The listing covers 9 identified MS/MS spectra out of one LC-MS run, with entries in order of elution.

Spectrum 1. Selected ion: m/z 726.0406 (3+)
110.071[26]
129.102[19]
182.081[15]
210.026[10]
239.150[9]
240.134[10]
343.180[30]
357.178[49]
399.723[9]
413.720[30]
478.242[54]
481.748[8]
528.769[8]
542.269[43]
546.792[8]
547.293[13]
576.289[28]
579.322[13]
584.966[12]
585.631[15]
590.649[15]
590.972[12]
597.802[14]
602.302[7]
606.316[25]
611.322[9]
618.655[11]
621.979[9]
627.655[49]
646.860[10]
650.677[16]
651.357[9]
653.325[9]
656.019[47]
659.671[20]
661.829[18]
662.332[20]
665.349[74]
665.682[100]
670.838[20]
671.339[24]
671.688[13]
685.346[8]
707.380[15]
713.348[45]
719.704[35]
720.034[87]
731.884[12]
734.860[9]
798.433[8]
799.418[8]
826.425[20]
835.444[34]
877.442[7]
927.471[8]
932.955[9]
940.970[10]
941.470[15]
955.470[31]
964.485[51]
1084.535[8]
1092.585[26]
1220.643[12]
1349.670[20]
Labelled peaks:
y1: 182.081
y4: 579.322
y5: 707.380
y6: 835.444
y7: 964.485
y8: 1092.585
y8(2+): 546.792
y9: 1220.643
y10: 1349.670
y11(2+): 731.884
b4: 576.289
b5: 713.348
b5(2+): 357.178
b6: 826.425
b6(2+): 413.720
b7: 955.470
b7(2+): 478.242
b8(2+): 542.269
b9(2+): 606.316
b10(2+): 670.838
b11(2+): 734.860
b14(2+): 940.970
y9-17(2+): 602.302
b9-17(2+): 597.802
b10-18(2+): 661.829
b10-17(2+): 662.332
a6: 798.433
a7: 927.471
prec-18(3+): 719.704
prec-17(3+): 720.034
immonium H: 110.071
y8(2+) isotope: 547.293
b10(2+) isotope: 671.339
b14(2+) isotope: 941.470
Sequences that fit:
- RYQQHLEQKEQQRQIY picked at isotope +1 [very strong]
Modifications: none
Formula: C94H147N31O29
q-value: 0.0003
Protein match: WD repeat-containing protein 47 (WDR47, O94967)
Protein positions: 435-450
Precursor neutral mass: 2175.100 Da (M+1 peak)
Order taken from the database: R1-Q4, R13-Q14

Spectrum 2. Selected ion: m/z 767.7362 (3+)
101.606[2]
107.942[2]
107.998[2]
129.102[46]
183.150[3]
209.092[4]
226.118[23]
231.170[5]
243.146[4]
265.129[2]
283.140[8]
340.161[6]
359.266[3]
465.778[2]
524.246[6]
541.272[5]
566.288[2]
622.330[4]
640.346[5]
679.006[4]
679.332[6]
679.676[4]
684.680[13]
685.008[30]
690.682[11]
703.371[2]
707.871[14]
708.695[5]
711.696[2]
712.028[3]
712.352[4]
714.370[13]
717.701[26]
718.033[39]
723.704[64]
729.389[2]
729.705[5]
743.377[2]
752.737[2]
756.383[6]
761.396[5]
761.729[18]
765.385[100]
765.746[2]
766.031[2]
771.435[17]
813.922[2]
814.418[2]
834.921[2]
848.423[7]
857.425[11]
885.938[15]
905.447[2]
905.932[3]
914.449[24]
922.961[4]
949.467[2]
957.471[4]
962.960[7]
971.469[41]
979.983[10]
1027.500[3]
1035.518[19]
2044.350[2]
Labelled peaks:
y2: 231.170
y3: 359.266
y8: 771.435
b8(2+): 465.778
b13(2+): 707.871
b14(2+): 765.385
b16(2+): 857.425
b17(2+): 885.938
b18(2+): 914.449
b19(2+): 971.469
b20(2+): 1035.518
b14-18(2+): 756.383
b16-18(2+): 848.423
b18-18(2+): 905.447
b18-17(2+): 905.932
b19-17(2+): 962.960
prec-18(3+): 761.396
prec-17(3+): 761.729
internal-NK: 243.146
internal-PSGGNK: 541.272
Sequences that fit:
- STSKRITRPGNTDDPSGGNKVL picked at isotope +1 [strong]
Modifications: none
Formula: C94H162N32O35
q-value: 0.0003
Protein match: Heterogeneous nuclear ribonucleoprotein L-like (HNRNPLL, Q8WVV9)
Protein positions: 148-169
Precursor neutral mass: 2300.187 Da (M+1 peak)
Order taken from the database: S1-R8, P9-D13, P15-S16, V21-L22

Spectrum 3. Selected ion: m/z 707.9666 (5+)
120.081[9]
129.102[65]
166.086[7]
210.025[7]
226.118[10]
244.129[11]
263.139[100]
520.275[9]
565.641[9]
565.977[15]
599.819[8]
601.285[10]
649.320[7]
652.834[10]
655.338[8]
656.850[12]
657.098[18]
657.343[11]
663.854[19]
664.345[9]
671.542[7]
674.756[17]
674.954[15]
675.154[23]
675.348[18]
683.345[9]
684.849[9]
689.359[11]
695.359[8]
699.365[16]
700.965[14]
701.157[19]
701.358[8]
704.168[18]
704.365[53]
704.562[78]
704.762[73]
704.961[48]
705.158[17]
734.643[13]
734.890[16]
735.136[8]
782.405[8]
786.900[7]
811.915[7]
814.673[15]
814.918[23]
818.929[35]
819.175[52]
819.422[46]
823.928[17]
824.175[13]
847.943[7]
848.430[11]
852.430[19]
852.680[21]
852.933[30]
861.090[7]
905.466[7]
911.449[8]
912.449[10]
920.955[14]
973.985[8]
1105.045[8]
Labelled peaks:
y1: 166.086
y2: 263.139
y5: 683.345
y6: 782.405
y7: 911.449
y8(2+): 520.275
y14(3+): 565.641
y15(2+): 905.466
b2: 244.129
b5: 601.285
b10(2+): 599.819
b11(2+): 663.854
b16(2+): 920.955
b2-18: 226.118
b11-17(2+): 655.338
b16-17(2+): 912.449
prec-18(5+): 704.168
prec-17(5+): 704.365
immonium F: 120.081
y14(3+) isotope: 565.977
prec-17(5+) isotope: 704.562
prec-17(5+) 2nd isotope: 704.762
prec-17(5+) 3rd isotope: 704.961
Sequences that fit:
- KDLEDKKVNQQPNTSDKKSSPQKEVKYEPF picked at isotope +1 [strong]
Modifications: none
Formula: C154H248N42O53
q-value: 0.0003
Protein match: Ubiquitin carboxyl-terminal hydrolase 14 (USP14, P54578)
Protein positions: 375-404
Precursor neutral mass: 3534.797 Da (M+1 peak)
Order taken from the database: K1-D2, L3-D5, K6-Q10, P12-S15, K17-Q22, K26-E28

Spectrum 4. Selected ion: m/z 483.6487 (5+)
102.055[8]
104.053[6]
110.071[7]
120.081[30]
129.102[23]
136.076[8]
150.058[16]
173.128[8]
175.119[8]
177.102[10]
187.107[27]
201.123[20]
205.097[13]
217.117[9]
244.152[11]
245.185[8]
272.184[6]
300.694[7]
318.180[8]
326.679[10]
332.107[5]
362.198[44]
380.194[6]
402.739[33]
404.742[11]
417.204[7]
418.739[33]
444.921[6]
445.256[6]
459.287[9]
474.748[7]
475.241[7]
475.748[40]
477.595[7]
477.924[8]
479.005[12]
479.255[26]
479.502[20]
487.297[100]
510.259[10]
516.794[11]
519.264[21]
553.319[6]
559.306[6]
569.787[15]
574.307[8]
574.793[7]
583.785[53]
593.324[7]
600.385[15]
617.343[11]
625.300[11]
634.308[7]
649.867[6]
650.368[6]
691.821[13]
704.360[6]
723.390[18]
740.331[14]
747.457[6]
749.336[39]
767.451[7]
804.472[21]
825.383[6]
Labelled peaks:
y1: 175.119
y4: 487.297
y4(2+): 244.152
y5: 600.385
y5(2+): 300.694
y6: 747.457
y7: 804.472
y7(2+): 402.739
y9(2+): 516.794
y10(2+): 574.307
b8(2+): 475.748
b9(2+): 519.264
b10(2+): 583.785
b11(2+): 634.308
b12(2+): 691.821
b13(2+): 749.336
b9-18(2+): 510.259
b11-18(2+): 625.300
b13-18(2+): 740.331
b15-18(2+): 825.383
internal-GF-28: 177.102
internal-GF: 205.097
internal-IGF: 318.180
internal-DSE: 332.107
immonium E: 102.055
immonium H: 110.071
immonium F: 120.081
Sequences that fit:
- QARRVHSDSETDDIGFIPSKR [very strong]
Modifications: none
Formula: C101H164N34O35
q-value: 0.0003
Protein match: Disks large homolog 4 (DLG4, P78352)
Protein positions: 472-492
Precursor neutral mass: 2413.207 Da
Specificity: one end was not made by the enzyme
Order taken from the database: Q1-D8, P18-K20

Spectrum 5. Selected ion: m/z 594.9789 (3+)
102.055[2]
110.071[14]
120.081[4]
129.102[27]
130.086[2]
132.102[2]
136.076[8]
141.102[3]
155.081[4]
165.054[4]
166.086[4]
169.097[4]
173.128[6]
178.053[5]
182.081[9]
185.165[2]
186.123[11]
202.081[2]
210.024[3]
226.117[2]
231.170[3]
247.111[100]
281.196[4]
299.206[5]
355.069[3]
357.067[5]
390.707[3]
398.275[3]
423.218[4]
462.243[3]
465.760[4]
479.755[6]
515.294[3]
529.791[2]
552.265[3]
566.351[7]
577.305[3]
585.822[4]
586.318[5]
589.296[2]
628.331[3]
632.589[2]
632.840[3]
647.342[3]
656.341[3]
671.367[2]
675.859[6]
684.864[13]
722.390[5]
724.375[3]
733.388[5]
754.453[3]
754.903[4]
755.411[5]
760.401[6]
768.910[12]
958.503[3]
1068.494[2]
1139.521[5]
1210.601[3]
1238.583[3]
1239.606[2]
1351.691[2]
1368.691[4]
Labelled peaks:
y2: 247.111
b2: 186.123
b3: 299.206
b4: 398.275
b7: 754.453
b14(2+): 684.864
b15(2+): 733.388
b16(2+): 768.910
b2-17: 169.097
b3-18: 281.196
b3-18(2+): 141.102
b13-18(2+): 647.342
b14-17: 1351.691
b14-18(2+): 675.859
b15-18(2+): 724.375
b16-17(2+): 760.401
prec-17(3+): 589.296
internal-PG: 155.081
internal-NS: 202.081
internal-GPA: 226.117
immonium E: 102.055
Sequences that fit:
- GKIVAERPGTNSTGPAPM [strong]
Modifications: none
Formula: C75H127N23O25S
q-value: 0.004
Protein match: Transcription intermediary factor 1-beta (TRIM28, Q13263)
Protein positions: 406-423
Precursor neutral mass: 1781.915 Da
Specificity: one end was not made by the enzyme
Order taken from the database: G1-K2, A5-R7, P8-G14, P17-M18

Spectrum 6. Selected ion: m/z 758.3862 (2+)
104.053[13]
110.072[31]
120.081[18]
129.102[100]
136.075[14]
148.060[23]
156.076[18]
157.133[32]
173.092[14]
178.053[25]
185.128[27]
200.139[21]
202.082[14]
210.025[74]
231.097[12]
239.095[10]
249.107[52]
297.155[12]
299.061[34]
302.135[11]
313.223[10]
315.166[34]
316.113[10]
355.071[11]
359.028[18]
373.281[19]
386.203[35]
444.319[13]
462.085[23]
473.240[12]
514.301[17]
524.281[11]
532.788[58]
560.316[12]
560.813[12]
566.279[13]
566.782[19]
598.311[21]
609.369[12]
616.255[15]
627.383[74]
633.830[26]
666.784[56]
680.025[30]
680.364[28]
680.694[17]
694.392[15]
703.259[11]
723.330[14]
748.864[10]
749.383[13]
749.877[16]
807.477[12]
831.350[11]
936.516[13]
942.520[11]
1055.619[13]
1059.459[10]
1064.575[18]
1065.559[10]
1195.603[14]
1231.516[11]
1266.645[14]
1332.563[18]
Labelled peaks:
y1: 148.060
y2: 249.107
b6: 694.392
b7: 807.477
b8: 936.516
b9: 1064.575
b9(2+): 532.788
b10: 1195.603
b10(2+): 598.311
b11: 1266.645
b11(2+): 633.830
y2-18: 231.097
y3-18: 302.135
b9-17(2+): 524.281
prec-18(2+): 748.864
immonium M: 104.053
immonium H: 110.072
Sequences that fit:
- KLLSDHIEQMATE picked at isotope +1 [strong]
Modifications: none
Formula: C64H107N17O23S
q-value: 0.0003
Protein match: Uncharacterized protein KIAA0513 (KIAA0513, O60268)
Protein positions: 399-411
Precursor neutral mass: 1514.758 Da (M+1 peak)
Order taken from the database: K1-H6

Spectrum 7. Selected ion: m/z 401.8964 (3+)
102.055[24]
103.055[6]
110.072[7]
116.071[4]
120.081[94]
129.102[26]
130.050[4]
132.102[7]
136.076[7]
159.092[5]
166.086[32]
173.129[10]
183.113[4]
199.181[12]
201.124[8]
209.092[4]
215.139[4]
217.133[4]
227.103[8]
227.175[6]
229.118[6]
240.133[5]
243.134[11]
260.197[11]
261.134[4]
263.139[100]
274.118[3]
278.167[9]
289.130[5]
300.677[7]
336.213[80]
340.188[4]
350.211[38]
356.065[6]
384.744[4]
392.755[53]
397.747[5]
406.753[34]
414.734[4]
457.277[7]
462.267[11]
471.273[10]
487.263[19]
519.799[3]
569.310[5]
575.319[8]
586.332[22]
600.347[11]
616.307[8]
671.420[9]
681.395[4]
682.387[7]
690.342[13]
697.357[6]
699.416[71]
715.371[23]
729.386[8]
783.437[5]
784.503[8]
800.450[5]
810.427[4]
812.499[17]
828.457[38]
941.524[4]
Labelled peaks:
y1: 166.086
y2: 263.139
b4: 487.263
b5: 586.332
b6: 699.416
b6(2+): 350.211
b7: 812.499
b7(2+): 406.753
b8(2+): 471.273
b9(2+): 519.799
b5-17: 569.310
b6-17: 682.387
b7-18(2+): 397.747
b8-18(2+): 462.267
a6: 671.420
a7: 784.503
internal-LL-28: 199.181
internal-EP-18: 209.092
internal-LE-28: 215.139
internal-EP: 227.103
internal-LL: 227.175
internal-LE: 243.134
internal-LEP: 340.188
immonium E: 102.055
immonium F: 120.081
Sequences that fit:
- KRSDVLLEPF [very strong]
Modifications: none
Formula: C55H90N14O16
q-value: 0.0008
Protein match: Alpha-methylacyl-CoA racemase (AMACR, Q9UHK6)
Protein positions: 71-80
Precursor neutral mass: 1202.667 Da
Specificity: one end was not made by the enzyme
Order taken from the database: K1-D4

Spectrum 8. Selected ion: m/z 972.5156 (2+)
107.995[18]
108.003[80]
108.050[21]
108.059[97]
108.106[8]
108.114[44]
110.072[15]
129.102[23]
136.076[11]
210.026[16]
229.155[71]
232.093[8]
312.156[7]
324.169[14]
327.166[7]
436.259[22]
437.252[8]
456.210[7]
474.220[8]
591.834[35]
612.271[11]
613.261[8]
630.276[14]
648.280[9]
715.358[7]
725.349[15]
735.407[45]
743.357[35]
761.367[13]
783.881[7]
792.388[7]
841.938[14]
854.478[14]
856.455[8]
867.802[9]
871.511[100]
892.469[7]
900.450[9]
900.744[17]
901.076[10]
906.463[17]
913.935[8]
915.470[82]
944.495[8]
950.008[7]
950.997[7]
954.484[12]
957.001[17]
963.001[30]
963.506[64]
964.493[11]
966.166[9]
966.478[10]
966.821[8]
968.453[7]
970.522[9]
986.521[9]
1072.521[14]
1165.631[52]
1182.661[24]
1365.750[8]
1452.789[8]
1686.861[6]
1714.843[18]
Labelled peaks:
y7: 871.511
y10: 1182.661
y10(2+): 591.834
y13(2+): 735.407
b3: 232.093
b5: 474.220
b7: 648.280
b8: 761.367
b11: 1072.521
b16(2+): 841.938
b17(2+): 906.463
y7-17: 854.478
y10-17: 1165.631
y12-17: 1365.750
y13-17: 1452.789
b4-18: 327.166
b5-18: 456.210
b7-18: 630.276
b8-18: 743.357
prec-18(2+): 963.001
prec-17(2+): 963.506
internal-PVD: 312.156
Sequences that fit:
- SGSLESSIPVDVARQREL picked at isotope +1 [strong]
Modifications: none
Formula: C81H139N25O30
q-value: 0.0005
Protein match: TBC1 domain family member 10B (TBC1D10B, Q4KMP7)
Protein positions: 316-333
Precursor neutral mass: 1943.017 Da (M+1 peak)
Order taken from the database: S1-S3, L4-E5, P9-D11, V12-R16

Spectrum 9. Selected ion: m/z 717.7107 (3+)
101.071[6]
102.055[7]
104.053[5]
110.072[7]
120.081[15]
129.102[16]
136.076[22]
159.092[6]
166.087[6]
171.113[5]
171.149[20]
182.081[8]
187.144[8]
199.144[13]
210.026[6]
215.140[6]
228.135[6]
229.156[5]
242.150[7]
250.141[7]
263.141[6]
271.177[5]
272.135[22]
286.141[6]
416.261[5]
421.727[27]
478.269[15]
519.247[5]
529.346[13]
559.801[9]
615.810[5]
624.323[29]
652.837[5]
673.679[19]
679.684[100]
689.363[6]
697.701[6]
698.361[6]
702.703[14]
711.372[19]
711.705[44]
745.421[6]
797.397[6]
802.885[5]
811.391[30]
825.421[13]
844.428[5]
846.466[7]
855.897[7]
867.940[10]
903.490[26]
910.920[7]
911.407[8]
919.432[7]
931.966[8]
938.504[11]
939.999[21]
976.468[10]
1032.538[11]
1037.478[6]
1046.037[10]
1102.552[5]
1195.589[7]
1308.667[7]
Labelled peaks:
y3: 416.261
y4: 529.346
y6: 745.421
y7: 846.466
y8: 903.490
y9: 1032.538
y10: 1195.589
y16(2+): 939.999
b2: 272.135
b4(2+): 250.141
b7(2+): 421.727
b8(2+): 478.269
b9(2+): 559.801
b10(2+): 624.323
b11(2+): 652.837
b14(2+): 811.391
b15(2+): 867.940
b16(2+): 931.966
y2-17: 271.177
b7-17: 825.421
b8-17: 938.504
b10-17(2+): 615.810
b14-17(2+): 802.885
prec-18(3+): 711.372
prec-17(3+): 711.705
internal-IT-28: 187.144
internal-IT: 215.140
internal-IQ: 242.150
immonium Q: 101.071
immonium E: 102.055
immonium Y: 136.076
Sequences that fit:
- RDARITEIYEGTSEIQRL picked at isotope +1 [very strong]
Modifications: none
Formula: C91H152N28O32
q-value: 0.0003
Protein match: Short-chain specific acyl-CoA dehydrogenase, mitochondrial (ACADS, P16219)
Protein positions: 383-400
Precursor neutral mass: 2150.110 Da (M+1 peak)
Order taken from the database: R1-D2, A3-R4, I5-E7, S13-E14, R17-L18

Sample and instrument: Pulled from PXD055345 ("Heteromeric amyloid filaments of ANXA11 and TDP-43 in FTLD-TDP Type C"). This sample is of Homo sapiens origin. The peptides result from digestion with chymotrypsin. The measurements used Q Exactive Plus as the mass spectrometer and HCD for fragmentation.